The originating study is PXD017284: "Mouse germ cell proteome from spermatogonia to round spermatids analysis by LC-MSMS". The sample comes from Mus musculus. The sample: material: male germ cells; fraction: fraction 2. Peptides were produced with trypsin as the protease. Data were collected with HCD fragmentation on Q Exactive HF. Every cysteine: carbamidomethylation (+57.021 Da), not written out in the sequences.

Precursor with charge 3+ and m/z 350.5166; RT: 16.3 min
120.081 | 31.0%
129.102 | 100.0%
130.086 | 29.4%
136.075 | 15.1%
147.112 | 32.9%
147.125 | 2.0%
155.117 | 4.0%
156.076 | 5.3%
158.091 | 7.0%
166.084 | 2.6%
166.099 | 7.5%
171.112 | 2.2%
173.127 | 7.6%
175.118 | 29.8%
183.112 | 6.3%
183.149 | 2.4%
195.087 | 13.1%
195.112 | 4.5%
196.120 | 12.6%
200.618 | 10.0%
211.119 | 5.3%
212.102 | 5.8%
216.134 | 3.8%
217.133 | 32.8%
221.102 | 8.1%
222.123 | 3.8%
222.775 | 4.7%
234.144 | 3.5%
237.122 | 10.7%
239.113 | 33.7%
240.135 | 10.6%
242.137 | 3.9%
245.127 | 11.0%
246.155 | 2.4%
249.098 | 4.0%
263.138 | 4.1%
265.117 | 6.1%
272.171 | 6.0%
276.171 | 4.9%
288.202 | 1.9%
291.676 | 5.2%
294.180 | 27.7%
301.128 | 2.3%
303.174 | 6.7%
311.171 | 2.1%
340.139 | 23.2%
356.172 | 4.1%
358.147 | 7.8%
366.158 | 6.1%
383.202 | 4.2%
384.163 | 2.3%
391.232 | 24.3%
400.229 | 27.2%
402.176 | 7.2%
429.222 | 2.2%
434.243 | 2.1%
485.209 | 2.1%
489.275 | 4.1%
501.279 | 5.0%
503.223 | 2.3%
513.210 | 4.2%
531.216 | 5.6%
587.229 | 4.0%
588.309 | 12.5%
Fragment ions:
y1 +K 147.112
y2 +F 294.180
y3 +P 391.232
y3^2 196.120
b2 +HT 239.113
b3 +Y 402.176
b4 +E 531.216
y1-18 129.102
y1-17 130.086
y2-18 276.171
b2-18 221.102
b3-18 384.163
b4-18 513.210
a2 211.119
a4 503.223
imm(F) 120.081
imm(Y) 136.075
Peptide call: HTYEKPFK (99%)
Mods: none
Precursor error: -5.9 ppm
Organism: Mus musculus
Neutral mass: 1048.528 Da